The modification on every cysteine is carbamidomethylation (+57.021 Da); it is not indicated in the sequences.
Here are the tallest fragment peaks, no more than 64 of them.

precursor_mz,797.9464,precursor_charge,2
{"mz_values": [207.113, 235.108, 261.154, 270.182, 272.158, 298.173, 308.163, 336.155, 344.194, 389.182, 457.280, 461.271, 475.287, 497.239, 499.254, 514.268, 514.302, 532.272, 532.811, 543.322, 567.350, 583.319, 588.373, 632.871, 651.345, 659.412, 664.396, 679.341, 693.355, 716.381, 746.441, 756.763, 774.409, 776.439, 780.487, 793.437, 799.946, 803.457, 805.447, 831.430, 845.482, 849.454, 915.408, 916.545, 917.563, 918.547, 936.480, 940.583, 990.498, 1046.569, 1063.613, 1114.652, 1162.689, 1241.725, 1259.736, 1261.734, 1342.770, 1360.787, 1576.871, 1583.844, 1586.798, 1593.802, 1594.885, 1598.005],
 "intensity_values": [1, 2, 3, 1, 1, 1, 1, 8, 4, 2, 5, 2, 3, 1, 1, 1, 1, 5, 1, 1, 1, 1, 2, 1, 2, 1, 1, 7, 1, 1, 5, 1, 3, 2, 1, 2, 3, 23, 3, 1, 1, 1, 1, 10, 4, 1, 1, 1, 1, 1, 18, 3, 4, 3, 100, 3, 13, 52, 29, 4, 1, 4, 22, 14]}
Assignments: [(261.154, "y2"), (475.287, "y3"), (588.373, "y4"), (659.412, "y5"), (746.441, "y6"), (803.457, "y7"), (916.545, "y8"), (1063.613, "y9"), (1162.689, "y10"), (1259.736, "y11"), (1360.787, "y12"), (235.108, "b2"), (336.155, "b3"), (532.272, "b5"), (679.341, "b6"), (849.454, "b8"), (936.480, "b9"), (1046.569, "y9-NH3"), (1241.725, "y11-H2O"), (1342.770, "y12-H2O"), (514.268, "b5-H2O"), (774.409, "b7-H2O"), (831.430, "b8-H2O"), (716.381, "b13-NH3²⁺"), (207.113, "a2"), (308.163, "a3"), (651.345, "a6"), (1594.885, "precursor"), (272.158, "int SAL"), (298.173, "int TPV"), (344.194, "int PVF"), (457.280, "int PVFL"), (514.302, "int PVFLG")]
Best match: SFTPVFLGSALK[+86.0368]NK
Estimated confidence: 90%
Lower-ranked matches: n/a
Molecular formula: C75H119N17O21 | Theoretical neutral mass: 1593.8766 Da | Mass error: +1.0 ppm | Cleavages seen: 11 of 13 | Precursor neutral mass: 1593.878 Da | Order not fixed by the main ion series: S1-F2, N13-K14

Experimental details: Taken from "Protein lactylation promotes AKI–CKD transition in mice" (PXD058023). The sample under study is from Mus musculus. Experimental condition: material: kidney. Enzyme used for proteolysis: trypsin. Spectrometer: timsTOF Pro. Multiply charged fragments may be listed at their singly charged m/z, since the data were charge-deconvoluted.